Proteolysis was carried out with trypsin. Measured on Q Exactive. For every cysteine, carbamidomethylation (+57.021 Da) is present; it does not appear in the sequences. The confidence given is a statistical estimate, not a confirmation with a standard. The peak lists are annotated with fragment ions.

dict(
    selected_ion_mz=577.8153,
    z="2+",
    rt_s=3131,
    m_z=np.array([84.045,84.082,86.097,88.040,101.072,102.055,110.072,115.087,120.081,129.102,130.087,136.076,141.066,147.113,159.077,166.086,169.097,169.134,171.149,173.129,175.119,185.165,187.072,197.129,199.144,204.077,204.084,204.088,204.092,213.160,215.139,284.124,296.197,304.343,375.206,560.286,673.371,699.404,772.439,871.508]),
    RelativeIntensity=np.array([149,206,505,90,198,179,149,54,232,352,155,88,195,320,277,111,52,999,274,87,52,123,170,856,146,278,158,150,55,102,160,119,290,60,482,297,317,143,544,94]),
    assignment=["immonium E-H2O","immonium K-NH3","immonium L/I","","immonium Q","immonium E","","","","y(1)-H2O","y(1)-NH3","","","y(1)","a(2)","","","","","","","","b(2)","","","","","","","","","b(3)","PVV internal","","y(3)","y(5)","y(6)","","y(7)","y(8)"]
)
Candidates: {"GEPVVLGQPMK": 0.99}
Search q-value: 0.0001 | Neutral mass: 1153.616 Da